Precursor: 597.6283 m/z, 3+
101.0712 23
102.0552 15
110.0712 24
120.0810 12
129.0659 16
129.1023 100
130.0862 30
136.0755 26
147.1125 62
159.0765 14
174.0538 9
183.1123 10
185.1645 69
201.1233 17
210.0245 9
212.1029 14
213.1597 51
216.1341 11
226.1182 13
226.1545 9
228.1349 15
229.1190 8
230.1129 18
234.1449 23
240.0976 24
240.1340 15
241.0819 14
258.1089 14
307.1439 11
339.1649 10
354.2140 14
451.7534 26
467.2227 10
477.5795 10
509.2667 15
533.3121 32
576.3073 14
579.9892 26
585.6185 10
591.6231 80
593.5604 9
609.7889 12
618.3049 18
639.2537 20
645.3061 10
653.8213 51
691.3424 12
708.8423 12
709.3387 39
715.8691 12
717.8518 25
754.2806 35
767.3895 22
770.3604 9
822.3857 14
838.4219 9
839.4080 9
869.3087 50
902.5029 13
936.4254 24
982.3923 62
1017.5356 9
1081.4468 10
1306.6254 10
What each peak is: y1-H2O 129.10; parent-H2O+++ 591.62; y1 147.11; y11++ 653.82; y12-NH3++ 709.34; y1-NH3 130.09; y8++ 451.75; y12++ 717.85; b2-H2O 240.10; a1 101.07; y2 234.14; y13++ 767.39; y10++ 618.30; a2 230.11; internal-EV-CO 201.12; internal-VQ 228.13; E immonium 102.06; y9++ 509.27; b2 258.11; b2-NH3 241.08; y8 902.50; y10-NH3++ 609.79; y12-H2O++ 708.84; y2-H2O 216.13; b3-H2O 339.16; y11-NH3++ 645.31; y11 1306.63; b4-H2O 467.22; b13-H2O++ 770.36; y9 1017.54; internal-EV 229.12
Candidate: QEVQAW[+31.9898]DGEVRQVSK, 90%
Mods: dioxidation on W6
Formula: C75H119N23O28
Monoisotopic mass: 1789.8595 Da
Error: +2.0 ppm
Intensity explained: 53%
Cleavages seen: 8 of 14
From protein: Ubiquitin carboxyl-terminal hydrolase 5 (USP5, P45974)
Residues: 164-178
Precursor neutral mass: 1789.863 Da
Order not shown by the fragments: Q1-E2, G8-V13

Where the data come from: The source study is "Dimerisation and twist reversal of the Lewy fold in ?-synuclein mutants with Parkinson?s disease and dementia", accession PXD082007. Sample: Homo sapiens. Sample details: material: brain; extract: sarkosyl-insoluble fraction; clinical group: Parkinson's disease; method: label-free LC-MS/MS, Q Exactive Plus. Proteolysis: trypsin. Fragmentation method: HCD.